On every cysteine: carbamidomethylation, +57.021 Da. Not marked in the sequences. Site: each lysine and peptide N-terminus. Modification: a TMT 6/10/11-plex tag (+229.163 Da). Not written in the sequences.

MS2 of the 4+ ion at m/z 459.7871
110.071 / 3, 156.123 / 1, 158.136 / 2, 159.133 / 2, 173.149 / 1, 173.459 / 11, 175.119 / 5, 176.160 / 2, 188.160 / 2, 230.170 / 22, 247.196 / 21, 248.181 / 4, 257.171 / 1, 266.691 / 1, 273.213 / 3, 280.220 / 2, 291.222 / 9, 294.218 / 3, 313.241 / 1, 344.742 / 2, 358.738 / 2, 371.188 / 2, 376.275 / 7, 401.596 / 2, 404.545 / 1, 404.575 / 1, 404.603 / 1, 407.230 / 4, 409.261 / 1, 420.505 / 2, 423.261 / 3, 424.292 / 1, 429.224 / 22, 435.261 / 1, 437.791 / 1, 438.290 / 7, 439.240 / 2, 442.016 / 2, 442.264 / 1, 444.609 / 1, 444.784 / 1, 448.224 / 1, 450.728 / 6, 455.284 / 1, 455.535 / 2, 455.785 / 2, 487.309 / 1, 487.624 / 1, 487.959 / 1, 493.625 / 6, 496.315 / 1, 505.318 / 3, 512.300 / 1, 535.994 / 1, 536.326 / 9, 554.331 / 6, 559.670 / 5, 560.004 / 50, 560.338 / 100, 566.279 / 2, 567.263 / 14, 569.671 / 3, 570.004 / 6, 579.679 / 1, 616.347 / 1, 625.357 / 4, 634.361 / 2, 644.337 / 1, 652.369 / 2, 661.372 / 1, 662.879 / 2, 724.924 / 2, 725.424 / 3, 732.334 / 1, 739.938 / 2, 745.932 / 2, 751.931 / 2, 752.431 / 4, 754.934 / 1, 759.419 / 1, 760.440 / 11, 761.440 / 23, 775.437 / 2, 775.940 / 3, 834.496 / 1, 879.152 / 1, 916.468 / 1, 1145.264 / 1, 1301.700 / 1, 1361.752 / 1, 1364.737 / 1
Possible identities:
1. KEEKEEK [90%]
Modified residues: only the fixed ones | Chemical formula: C70[13C]16H146N14[15N]4O24 | Theoretical neutral mass: 1835.1176 Da | Precursor error: +0.9 ppm | Intensity explained: 13% | Bond coverage: 6 of 6 | Neutral mass: 1835.119 Da
Ions assigned: 376.275 y1+, 505.318 y2+, 634.361 y3+, 496.315 y4++, 625.357 y6++, 294.218 b1++, 358.738 b2++, 423.261 b3++, 401.596 b4+++, 444.609 b5+++, 487.624 b6+++, 487.309 y2-H2O+, 616.347 y3-H2O+, 455.284 parent-H2O++++, 455.535 parent-NH3++++, 230.170 cleaved tag, 455.785 parent-NH3++++ iso1, 487.959 b6+++ iso1

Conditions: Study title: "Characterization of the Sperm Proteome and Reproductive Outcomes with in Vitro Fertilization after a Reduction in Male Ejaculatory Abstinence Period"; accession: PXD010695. The biological material was derived from Homo sapiens. Recorded for this sample: material: sperm from semen; clinical group: normal. Digestion was done with trypsin. MS/MS on Orbitrap Fusion, fragmentation by HCD.